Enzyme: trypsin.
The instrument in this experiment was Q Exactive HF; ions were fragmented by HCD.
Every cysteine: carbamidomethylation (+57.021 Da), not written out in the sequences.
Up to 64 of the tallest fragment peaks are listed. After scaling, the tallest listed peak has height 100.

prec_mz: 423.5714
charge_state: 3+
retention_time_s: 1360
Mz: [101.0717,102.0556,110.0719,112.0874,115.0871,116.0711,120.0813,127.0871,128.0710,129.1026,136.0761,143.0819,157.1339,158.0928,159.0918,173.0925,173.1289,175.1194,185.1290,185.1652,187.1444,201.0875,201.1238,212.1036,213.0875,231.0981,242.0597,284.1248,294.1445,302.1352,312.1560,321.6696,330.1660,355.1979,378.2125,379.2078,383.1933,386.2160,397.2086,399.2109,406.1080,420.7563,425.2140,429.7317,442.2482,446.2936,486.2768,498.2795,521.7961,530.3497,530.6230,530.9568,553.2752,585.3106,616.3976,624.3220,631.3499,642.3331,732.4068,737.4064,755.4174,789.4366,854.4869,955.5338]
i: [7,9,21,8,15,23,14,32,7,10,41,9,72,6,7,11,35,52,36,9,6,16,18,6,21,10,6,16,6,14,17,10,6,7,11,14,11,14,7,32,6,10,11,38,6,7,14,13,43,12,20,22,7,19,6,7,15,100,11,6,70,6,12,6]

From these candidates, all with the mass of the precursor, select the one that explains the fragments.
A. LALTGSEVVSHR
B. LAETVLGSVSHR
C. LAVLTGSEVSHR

Answer: B
b and y ions matched: 4 for A, 11 for B and 4 for C.

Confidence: 0.99
Annotation: y1 175.1194; y3 399.2109; y4 498.2795; y5 585.3106; y6 642.3331; y6 2+ 321.6696; y7 755.4174; y7 2+ 378.2125; y8 854.4869; y9 955.5338; b2 185.1290; y1-NH3 158.0928; y6-H2O 624.3220; y7-H2O 737.4064; b4-H2O 397.2086; a2 157.1339; int AE-CO 173.0925; int TV-CO 173.1289; int AE 201.0875; int TV 201.1238; int ET-H2O 213.0875; int ET 231.0981; int AET-H2O 284.1248; int AET 302.1352; int ETV-H2O 312.1560; int ETV 330.1660; immonium E 102.0556; immonium H 110.0719; immonium R-NH3 112.0874